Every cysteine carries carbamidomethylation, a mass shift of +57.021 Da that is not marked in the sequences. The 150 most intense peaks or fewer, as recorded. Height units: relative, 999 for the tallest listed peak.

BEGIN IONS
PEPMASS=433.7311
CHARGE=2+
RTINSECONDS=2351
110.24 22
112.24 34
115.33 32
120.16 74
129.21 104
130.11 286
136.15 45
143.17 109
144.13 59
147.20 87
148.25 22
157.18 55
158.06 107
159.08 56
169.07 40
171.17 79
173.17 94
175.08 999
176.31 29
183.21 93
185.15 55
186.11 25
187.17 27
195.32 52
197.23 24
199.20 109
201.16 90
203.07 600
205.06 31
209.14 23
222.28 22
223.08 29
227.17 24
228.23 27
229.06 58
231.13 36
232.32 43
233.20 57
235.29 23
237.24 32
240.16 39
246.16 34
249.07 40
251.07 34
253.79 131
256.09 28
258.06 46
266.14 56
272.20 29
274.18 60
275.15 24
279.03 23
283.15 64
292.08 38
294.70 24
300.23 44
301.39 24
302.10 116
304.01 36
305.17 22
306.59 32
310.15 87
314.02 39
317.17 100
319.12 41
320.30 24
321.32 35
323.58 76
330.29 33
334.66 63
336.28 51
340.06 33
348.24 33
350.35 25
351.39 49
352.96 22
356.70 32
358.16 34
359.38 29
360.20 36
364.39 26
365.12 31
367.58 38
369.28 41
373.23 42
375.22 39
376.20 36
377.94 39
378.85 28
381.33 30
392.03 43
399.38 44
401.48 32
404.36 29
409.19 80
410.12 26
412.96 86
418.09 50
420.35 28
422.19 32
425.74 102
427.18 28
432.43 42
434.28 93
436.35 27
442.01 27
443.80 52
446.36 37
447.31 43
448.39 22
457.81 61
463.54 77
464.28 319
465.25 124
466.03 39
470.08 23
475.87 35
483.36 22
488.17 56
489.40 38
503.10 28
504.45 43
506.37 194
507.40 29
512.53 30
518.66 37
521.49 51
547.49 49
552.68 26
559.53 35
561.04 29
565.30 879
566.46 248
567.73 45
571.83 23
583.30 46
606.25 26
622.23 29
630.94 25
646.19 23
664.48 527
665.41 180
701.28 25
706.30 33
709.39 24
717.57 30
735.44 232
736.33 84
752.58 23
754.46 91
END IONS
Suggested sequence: MAVTFAAR [99%]
Calculated mass: 865.4480 Da; Intensity explained: 42%; Bonds covered: 6 of 7; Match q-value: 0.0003; Order not shown by the fragments: A7-R8
Marked peaks:
y1 or a2 175.08
y5 565.30
b2 203.07
y6 664.48
y4 464.28
y5 M+1 566.46
y7 735.44
y6 M+1 665.41
y4 M+1 465.25
b3 302.10
y1-NH3 158.06
y3 317.17
y7 M+1 736.33
y2 246.16

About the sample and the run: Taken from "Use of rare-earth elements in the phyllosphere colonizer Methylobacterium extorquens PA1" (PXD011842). Biological source: Methylorubrum extorquens PA1. Sample details: strain: PA1; material: bacterial cells. Proteins were digested with trypsin. Fragmentation: HCD; instrument: Orbitrap Fusion. Expect fragment mass errors of up to 0.5 m/z.